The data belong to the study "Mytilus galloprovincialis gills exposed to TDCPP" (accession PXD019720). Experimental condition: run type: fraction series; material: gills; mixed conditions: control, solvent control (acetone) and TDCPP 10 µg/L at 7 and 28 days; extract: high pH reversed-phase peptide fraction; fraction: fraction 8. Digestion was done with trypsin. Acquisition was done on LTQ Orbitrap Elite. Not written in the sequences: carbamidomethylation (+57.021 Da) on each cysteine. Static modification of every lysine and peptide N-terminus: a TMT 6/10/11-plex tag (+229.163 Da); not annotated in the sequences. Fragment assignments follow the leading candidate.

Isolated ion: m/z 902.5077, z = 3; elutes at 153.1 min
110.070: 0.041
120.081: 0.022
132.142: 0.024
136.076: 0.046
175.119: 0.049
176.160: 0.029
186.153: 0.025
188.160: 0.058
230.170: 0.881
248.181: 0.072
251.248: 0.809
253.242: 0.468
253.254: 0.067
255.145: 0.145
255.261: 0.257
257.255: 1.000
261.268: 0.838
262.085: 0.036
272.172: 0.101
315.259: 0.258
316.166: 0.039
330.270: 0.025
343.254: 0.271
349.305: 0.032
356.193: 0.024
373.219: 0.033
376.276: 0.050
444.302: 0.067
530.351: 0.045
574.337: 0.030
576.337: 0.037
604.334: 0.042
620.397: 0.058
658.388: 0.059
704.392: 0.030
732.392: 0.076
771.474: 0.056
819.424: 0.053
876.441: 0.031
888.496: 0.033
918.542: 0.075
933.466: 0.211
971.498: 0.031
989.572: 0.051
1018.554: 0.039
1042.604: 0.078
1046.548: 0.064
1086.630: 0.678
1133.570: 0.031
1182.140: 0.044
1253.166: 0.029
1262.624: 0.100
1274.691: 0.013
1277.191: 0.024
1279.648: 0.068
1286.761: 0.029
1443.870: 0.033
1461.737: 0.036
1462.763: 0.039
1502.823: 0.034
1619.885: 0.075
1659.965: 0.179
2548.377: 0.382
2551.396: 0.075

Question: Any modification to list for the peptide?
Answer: Negative.

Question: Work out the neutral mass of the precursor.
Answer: Computed: 2704.501 Da. Method: (m/z − 1.00728) × 3.

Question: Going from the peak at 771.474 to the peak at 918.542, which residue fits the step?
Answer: Gap: 147.068 | Match: phenylalanine (F) | Residue mass: 147.068

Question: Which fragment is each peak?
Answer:
mz,ion
175.119,y1 +R
272.172,y2 +P
373.219,y3 +T
658.388,y6 +ATL
771.474,y7 +L
918.542,y8 +F
989.572,y9 +A
1086.630,y10 +P
1659.965,y13 +SEK
1182.140,y20 2+
343.254,b1 +I
444.302,b2 +T
604.334,b3 +C
732.392,b4 +Q
819.424,b5 +S
876.441,b6 +G
933.466,b7 +G
1046.548,b8 +I
1262.624,b10 +SE
1619.885,b11 +K
255.145,y2-NH3
356.193,y3-NH3
315.259,a1
576.337,a3
704.392,a4
1018.554,a8
316.166,int PAF
574.337,int SEK
120.081,imm. F
230.170,tag ion

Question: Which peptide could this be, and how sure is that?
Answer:
#1 ITCQSGGISEKPAFLATLTPR | 0.99